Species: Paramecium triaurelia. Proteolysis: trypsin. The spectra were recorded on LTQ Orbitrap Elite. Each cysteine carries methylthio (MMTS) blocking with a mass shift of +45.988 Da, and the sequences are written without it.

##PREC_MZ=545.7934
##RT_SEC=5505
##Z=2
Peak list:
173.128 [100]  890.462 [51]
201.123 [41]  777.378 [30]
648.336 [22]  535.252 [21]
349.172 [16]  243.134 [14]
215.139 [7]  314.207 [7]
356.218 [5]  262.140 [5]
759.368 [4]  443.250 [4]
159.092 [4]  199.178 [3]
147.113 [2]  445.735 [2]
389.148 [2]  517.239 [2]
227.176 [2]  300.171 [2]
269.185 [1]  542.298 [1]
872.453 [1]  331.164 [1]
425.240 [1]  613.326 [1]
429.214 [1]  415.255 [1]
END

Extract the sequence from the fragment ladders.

The 2+ precursor at m/z 545.7934 corresponds to a neutral mass of 1089.572 Da.

y series, C-terminal end first, starting from the mass of water plus a proton (19.018):
y1 147.113: +128.095 = K
y2 262.140: +115.027 = D
y3 349.172: +87.032 = S
y4 535.252: +186.080 = W
y5 648.336: +113.084 = L/I
y6 777.378: +129.042 = E
Last y -> MH+ (whole peptide): 313.20 = an unresolved gap

b ions, from the N-terminus, starting at a proton (1.007):
b2 215.139: +214.132 = possibly L/I + T (order not shown)
b3 314.207: +99.068 = V
b4 443.250: +129.043 = E

Partial sequence: [214.132 Da]VELWSDK. Each L may be isoleucine.

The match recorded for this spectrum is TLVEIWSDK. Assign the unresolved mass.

214.132 = TL (calculated 214.132)
The whole peptide comes to 1089.571 Da, against 1089.572 measured.

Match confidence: 99%
Annotated peaks: 147.113 y1; 159.092 imm W; 215.139 b2; 262.140 y2; 314.207 b3; 331.164 y3-H2O; 349.172 y3; 389.148 internal WSD; 415.255 a4; 425.240 b4-H2O; 429.214 internal EIW; 443.250 b4; 517.239 y4-H2O; 535.252 y4; 648.336 y5; 759.368 y6-H2O; 777.378 y6